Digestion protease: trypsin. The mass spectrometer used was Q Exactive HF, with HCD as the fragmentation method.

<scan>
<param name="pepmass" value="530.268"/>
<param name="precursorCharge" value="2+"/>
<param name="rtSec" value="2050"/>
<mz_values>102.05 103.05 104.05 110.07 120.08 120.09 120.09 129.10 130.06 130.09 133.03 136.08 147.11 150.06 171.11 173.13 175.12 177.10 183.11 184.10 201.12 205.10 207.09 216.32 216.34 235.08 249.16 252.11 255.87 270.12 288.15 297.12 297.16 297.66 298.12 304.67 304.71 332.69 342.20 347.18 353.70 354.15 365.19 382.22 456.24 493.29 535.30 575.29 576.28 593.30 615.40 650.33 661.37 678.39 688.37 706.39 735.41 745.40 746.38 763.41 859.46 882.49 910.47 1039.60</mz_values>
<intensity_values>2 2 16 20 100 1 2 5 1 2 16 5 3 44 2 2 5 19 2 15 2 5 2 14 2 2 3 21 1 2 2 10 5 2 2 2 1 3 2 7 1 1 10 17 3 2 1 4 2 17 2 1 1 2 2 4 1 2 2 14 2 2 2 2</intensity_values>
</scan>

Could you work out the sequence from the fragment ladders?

Given a precursor m/z of 530.268 and a charge of 2+, the neutral mass equals 1058.521 Da.

y series from the C-terminal end, starting value H2O + H+ (19.018):
y1 150.06: +131.04 = M
y2 297.12: +147.06 = F
y3 354.15: +57.03 = G
From the end of the y ladder to the whole peptide (MH+): 705.38 = an unresolved gap

In the b series, reading runs from the N-terminus and begins at a proton (1.007):
b2 252.11: +251.10 = a gap that could be H + N
b3 365.19: +113.08 = L/I
b 593.30: +228.11 = a gap that could be D + L/I, or E + V, or M + P
b 706.39: +113.09 = L/I
b 763.41: +57.02 = G
b 910.47: +147.06 = F
Between the last b ion and the whole peptide (MH+ - H2O): 131.05 = M

Partial sequence: {251.10}L{228.11}LGFM. Leu and Ile weigh the same, so both are written L.

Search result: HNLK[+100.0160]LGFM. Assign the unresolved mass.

251.10 Da is HN, whose residues add up to 251.102.
228.11 Da is K[+100.0160], whose residues add up to 228.111.
The peptide's calculated mass is 1058.522 Da.

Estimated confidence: 90%
Peak annotations: 150.06 y1 | 297.12 y2 | 354.15 y3 | 252.11 b2 | 365.19 b3 | 593.30 b4 | 297.16 b4++ | 706.39 b5 | 353.70 b5++ | 763.41 b6 | 910.47 b7 | 235.08 b2-NH3 | 347.18 b3-H2O | 575.29 b4-H2O | 576.28 b4-NH3 | 288.15 b4-H2O++ | 688.37 b5-H2O | 745.40 b6-H2O | 746.38 b6-NH3 | 678.39 a5 | 882.49 a7 | 171.11 internal LG | 177.10 internal GF-CO | 205.10 internal GF | 342.20 internal LK[+100.0160] | 456.24 internal NLK[+100.0160] | 104.05 M immonium | 110.07 H immonium | 120.08 F immonium